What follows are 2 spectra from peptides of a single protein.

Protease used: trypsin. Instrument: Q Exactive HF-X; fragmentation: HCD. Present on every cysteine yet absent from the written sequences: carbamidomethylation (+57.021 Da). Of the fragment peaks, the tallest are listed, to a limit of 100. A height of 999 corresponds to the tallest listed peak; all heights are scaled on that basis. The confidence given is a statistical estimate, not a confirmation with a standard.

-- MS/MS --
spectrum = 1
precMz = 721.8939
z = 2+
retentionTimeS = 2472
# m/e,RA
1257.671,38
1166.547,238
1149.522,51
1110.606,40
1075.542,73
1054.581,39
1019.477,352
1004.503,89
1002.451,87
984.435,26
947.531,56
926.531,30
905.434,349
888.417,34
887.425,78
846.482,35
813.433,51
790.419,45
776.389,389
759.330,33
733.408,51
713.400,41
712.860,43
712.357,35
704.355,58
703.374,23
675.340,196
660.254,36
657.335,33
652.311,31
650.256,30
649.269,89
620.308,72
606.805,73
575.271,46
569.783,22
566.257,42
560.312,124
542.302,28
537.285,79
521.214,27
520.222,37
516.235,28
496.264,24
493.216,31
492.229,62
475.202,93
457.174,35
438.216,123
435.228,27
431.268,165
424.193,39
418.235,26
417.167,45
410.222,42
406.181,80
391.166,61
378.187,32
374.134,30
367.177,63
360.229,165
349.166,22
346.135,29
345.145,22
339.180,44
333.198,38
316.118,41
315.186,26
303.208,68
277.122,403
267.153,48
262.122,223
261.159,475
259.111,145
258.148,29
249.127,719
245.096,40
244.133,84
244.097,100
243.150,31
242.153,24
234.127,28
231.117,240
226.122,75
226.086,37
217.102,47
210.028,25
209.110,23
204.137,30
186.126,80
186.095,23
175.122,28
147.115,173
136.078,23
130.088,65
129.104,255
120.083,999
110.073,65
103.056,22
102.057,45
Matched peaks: Imm-F 120.08 | y1-H2O 129.10 | y1-NH3 130.09 | Imm-Y 136.08 | y1 147.12 | b2 186.13 | y2 204.14 | b3-H2O 315.19 | b3 333.20 | y5 435.23 | b4 496.26 | y7 620.31 | y9 846.48 | y10 947.53 | y11 1110.61 | y12 1257.67
First choice: GKFYTILGQSGSGK
Match confidence: 95%
Likely interfering peptide: EFFNETDEAVNK, charge 2, m/z 721.84; its peaks: y2 261.16 | b2 277.12 | y3 360.23 | b3 424.19 | y4 431.27 | y5 560.31 | y6 675.34 | y7 776.39 | y8 905.43 | y9 1019.48 | y10 1166.55

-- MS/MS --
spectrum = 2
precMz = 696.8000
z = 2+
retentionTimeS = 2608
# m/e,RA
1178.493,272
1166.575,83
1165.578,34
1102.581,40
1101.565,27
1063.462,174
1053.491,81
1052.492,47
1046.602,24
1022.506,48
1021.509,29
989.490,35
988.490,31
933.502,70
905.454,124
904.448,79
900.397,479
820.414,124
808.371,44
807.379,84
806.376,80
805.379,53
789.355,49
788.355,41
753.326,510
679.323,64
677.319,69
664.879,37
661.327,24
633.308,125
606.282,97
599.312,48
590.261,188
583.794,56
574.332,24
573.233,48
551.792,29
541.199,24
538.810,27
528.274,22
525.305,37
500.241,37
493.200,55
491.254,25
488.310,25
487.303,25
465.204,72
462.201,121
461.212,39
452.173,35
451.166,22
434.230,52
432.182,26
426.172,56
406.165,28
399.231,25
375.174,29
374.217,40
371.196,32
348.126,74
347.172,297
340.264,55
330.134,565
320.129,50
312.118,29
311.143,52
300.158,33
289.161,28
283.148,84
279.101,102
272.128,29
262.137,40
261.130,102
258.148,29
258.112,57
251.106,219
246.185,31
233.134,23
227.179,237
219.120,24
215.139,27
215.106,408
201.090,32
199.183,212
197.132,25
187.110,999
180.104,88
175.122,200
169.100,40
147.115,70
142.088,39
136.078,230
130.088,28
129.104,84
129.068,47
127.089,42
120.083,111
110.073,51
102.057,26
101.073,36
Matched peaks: Imm-Q 101.07 | Imm-F 120.08 | Imm-Y 136.08 | y1 175.12 | a2 187.11 | b2 215.11 | internal DY-CO 251.11 | internal DY 279.10 | internal YF-CO 283.15 | internal YF 311.14 | b3 330.13 | y3 347.17 | internal DYF 426.17 | y4 462.20 | a4 465.20 | b4 493.20 | y5-NH3 573.23 | y5 590.26 | y6 753.33 | y7 900.40 | y8 1063.46 | y9 1178.49
First choice: DVDYFYQDGDR
Match confidence: 99%
Likely interfering peptide: ILLM(+15.99)VQAGDATDK, charge 2, m/z 695.88; its peaks: y1 147.12 | b2 227.18 | b3 340.26 | y4 434.23 | b4 487.30 | y6 606.28 | y7 677.32 | y8 805.38 | y9 904.45

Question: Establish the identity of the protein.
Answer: ABC transporter ATP-binding protein (yclH, A0A1D2LP82, Brochothrix thermosphacta).

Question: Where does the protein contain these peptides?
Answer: DVDYFYQDGDR (8-18), GKFYTILGQSGSGK (33-46).

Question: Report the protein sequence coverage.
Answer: They cover 11% of the protein, 25 of its 224 residues.